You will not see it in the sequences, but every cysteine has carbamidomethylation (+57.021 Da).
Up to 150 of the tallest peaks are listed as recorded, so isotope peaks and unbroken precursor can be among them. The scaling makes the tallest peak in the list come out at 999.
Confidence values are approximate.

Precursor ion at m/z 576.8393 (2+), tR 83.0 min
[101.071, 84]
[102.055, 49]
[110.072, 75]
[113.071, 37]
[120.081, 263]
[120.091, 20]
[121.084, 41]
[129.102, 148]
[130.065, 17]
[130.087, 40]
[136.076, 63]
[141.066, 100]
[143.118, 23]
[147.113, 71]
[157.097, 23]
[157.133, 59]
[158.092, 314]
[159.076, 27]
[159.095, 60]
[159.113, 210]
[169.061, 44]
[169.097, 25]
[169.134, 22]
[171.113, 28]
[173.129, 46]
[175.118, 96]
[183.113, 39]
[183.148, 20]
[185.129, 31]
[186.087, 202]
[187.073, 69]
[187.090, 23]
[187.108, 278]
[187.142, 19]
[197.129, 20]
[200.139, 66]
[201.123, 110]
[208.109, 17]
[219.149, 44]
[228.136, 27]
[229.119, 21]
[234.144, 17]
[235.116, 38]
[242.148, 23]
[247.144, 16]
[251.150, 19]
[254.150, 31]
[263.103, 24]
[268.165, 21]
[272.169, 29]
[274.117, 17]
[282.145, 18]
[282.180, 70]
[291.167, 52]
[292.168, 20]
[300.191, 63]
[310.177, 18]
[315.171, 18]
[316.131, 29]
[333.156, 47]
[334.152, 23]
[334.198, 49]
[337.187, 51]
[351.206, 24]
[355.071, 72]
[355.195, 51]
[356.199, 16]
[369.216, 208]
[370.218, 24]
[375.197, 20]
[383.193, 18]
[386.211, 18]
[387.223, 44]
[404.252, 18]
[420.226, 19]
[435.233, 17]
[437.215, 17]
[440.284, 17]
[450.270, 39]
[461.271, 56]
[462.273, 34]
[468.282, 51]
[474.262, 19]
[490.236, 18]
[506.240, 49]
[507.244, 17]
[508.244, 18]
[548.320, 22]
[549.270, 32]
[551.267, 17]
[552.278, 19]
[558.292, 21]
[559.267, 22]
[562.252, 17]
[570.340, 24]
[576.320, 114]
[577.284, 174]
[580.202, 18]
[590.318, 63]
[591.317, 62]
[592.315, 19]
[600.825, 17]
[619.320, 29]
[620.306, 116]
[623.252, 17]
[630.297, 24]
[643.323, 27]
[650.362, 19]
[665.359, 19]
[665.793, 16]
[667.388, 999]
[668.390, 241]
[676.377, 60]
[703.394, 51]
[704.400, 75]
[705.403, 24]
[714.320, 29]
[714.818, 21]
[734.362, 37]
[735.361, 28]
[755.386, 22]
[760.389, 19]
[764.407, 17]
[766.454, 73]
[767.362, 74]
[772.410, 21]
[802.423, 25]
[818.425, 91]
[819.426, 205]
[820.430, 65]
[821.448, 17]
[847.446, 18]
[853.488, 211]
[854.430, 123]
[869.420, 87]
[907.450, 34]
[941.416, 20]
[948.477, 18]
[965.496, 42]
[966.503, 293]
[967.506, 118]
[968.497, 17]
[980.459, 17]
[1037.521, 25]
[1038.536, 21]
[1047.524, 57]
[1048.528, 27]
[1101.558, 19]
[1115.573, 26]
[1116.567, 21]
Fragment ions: y1 = 175.118, y2 = 272.169, y3 = 386.211, y5 = 570.340, y6 = 667.388, y6++ = 334.198, y7 = 766.454, y8 = 853.488, b2 = 187.108, b3 = 300.191, b4 = 387.223, y1-NH3 = 158.092, y6-NH3 = 650.362, b2-H2O = 169.097, b3-H2O = 282.180, b4-H2O = 369.216, b5-H2O = 468.282, a2 = 159.113, internal-VPA = 268.165, internal-SVPA = 355.195, y1-NH3 isotope = 159.095, internal-SVPA isotope = 356.199, b4-H2O isotope = 370.218, y6 isotope = 668.390
Assignment: SVLSVPAINPR
How sure: almost certain, 99%
Competing matches: none in contention
PTMs: none
Formula: C51H89N15O15
Error: -1.9 ppm
Explained intensity: 36%
Likely also present: NAFDIEGLGSK [z=2] - y1 = 147.113, b2 = 186.087, y2 = 234.144, y3 = 291.167, b3 = 333.156, y4 = 404.252, y5 = 461.271, y6 = 590.318, y7 = 703.394, y8 = 818.425, y9 = 965.496

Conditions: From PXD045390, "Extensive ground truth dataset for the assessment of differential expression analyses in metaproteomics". Proteins were proteolysed with trypsin. Instrument: Orbitrap Exploris 480, HCD.